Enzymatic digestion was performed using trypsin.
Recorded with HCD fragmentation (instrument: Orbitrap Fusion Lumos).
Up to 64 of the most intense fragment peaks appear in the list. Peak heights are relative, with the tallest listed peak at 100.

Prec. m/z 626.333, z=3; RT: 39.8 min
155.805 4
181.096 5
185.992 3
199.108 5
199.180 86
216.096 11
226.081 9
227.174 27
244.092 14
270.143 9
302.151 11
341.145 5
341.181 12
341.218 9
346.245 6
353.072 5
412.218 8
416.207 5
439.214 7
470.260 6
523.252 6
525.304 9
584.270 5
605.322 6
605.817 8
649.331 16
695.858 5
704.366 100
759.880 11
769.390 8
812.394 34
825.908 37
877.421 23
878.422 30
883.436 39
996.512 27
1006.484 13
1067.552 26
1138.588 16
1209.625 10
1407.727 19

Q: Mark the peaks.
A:
y3 +KAK 346.245
y6 +GMD 649.331
y7 +Y 812.394
y8 +A 883.436
y9 +L 996.512
y10 +A 1067.552
y11 +A 1138.588
y12 +A 1209.625
y12^2 605.322
y14 +PT 1407.727
y14^2 704.366
y16^2 +NE 825.908
b2 +II 227.174
b3 +N 341.218
b4 +E 470.260
y14-17^2 695.858
y15-18^2 759.880
a2 199.180
internal-PT-18 181.096
internal-PT 199.108
internal-NE-28 216.096
internal-NE-18 226.081
internal-NE 244.092
internal-PTA 270.143
internal-NEP 341.145
internal-PTAA 341.181
internal-PTAAA 412.218
internal-PTAAAL 525.304

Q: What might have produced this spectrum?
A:
1) IINEPTAAALAYGMDKAK [very strong, 99%]

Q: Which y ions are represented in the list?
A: y3, y6, y7, y8, y9, y10, y11, y12, y14 and y16.